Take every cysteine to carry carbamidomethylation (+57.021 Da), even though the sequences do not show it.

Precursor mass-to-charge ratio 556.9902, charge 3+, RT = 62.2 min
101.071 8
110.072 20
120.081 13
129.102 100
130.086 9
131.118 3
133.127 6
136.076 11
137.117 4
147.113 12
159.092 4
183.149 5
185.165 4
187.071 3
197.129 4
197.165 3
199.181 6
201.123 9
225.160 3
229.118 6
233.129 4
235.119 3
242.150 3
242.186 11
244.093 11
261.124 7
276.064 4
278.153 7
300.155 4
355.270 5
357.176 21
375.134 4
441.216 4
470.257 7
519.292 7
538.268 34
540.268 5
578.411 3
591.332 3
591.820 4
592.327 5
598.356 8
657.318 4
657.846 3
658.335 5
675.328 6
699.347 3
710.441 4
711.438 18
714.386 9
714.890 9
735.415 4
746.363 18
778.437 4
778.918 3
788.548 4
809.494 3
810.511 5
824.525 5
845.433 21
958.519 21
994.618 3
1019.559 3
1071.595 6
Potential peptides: {"LKIDQILVAHPYMK": "99%"}
Precursor mass error: +3.3 ppm | Backbone bonds with an ion: 12 of 13 | Species: Homo sapiens | Order taken from the database: D4-Q5
Peak identities: y1-H2O 129.102, y4 538.268, y7 845.433, y8 958.519, int. IDQ 357.176, imm H 110.072, b6 711.438, y6 746.363, y1 147.113, imm Y 136.076, int. DQ 244.093, b2 242.186, int. ID-CO 201.123, y12++ iso1 714.890, y1-NH3 130.086, y12++ 714.386, imm Q 101.071, b5 598.356, y2-NH3 261.124, int. IDQI 470.257, y2 278.153, y13+++ 519.292, y9 1071.595, int. ID 229.118, y5 675.328, b3 355.270, b7 824.525, y10-NH3++ iso1 592.327, y10-NH3++ 591.820, y13++ 778.437, y3 441.216, y11++ 657.846, b9 994.618, int. HP 235.119, int. QI 242.150, b2-NH3 225.160

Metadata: The sample was sourced from Homo sapiens. Sample conditions: extract: whole proteome; method: triplex SILAC (light/medium/heavy), basic reversed-phase fractionation, Q Exactive; silac mix: light DMSO, medium lenalidomide 1 uM, heavy lenalidomide 10 uM; fraction: 02. Cleavage enzyme: trypsin. Fragment ions were generated by HCD.